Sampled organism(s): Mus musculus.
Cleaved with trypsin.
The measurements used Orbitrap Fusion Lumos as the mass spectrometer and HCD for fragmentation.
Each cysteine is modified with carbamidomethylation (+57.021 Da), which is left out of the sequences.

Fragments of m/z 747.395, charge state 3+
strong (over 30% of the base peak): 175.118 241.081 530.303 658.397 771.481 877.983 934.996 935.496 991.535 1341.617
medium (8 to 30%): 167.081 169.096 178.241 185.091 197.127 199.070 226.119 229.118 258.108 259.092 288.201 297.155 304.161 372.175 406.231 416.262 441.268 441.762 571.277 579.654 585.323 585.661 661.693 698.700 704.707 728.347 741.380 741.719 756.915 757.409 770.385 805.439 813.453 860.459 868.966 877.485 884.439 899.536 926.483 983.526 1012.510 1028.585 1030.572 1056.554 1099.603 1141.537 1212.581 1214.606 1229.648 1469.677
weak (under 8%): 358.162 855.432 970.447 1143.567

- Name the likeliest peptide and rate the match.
  1. (+42.01)-SELDQLRQEAEQLKNQIR (99%)

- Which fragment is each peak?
  175.118 is y1; 288.201 is y2; 416.262 is y3; 530.303 is y4; 658.397 is y5; 771.481 is y6; 899.536 is y7; 1028.585 is y8; 1099.603 is y9; 756.915 is y12^2+; 813.453 is y13^2+; 877.485 is y14^2+; 934.996 is y15^2+; 991.535 is y16^2+; 259.092 is b2; 372.175 is b3; 728.347 is b6; 884.439 is b7; 1012.510 is b8; 1141.537 is b9; 571.277 is b9^2+; 1212.581 is b10; 1341.617 is b11; 1469.677 is b12; 441.762 is y7-NH3^2+; 868.966 is y14-NH3^2+; 926.483 is y15-NH3^2+; 241.081 is b2-H2O; 741.380 is precursor-H2O^3+; 741.719 is precursor-NH3^3+; 229.118 is internal-LD; 258.108 is internal-QE; 358.162 is internal-ELD; 877.983 is y14^2+ 13C; 935.496 is y15^2+ 13C

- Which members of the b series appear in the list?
  b2, b3, b6, b7, b8, b9, b10, b11 and b12.